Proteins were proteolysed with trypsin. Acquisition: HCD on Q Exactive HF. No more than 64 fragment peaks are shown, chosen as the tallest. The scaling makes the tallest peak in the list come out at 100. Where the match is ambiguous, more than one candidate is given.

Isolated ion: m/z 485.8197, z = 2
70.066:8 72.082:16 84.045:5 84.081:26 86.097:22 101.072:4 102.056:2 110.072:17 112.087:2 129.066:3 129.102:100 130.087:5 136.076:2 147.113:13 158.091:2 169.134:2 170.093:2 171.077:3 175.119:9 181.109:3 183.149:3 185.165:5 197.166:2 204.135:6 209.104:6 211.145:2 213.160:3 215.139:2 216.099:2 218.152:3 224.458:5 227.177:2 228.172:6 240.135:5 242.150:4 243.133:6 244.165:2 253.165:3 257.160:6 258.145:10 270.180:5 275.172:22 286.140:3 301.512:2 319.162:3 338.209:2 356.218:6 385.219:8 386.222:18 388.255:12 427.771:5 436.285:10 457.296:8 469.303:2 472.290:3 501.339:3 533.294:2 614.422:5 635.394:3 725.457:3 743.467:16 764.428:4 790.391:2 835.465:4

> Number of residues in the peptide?
8 residues long.

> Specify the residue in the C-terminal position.
Lysine (K)

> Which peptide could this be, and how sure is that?
VKELILQK - secure

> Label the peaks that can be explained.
{"y1": 147.11, "y2": 275.17, "y3": 388.26, "y4": 501.34, "y5": 614.42, "y6": 743.47, "y7 2+": 436.29, "b2": 228.17, "y1-H2O": 129.10, "y1-NH3": 130.09, "y2-H2O": 257.16, "y2-NH3": 258.15, "y6-H2O": 725.46, "y7-NH3 2+": 427.77, "b2-NH3": 211.15, "internal ELI-H2O": 338.21, "internal ELI": 356.22, "internal ELIL": 469.30, "imm(V)": 72.08, "imm(E-H2O)": 84.05, "imm(K-NH3)": 84.08, "imm(L/I)": 86.10, "imm(Q)": 101.07, "imm(E)": 102.06}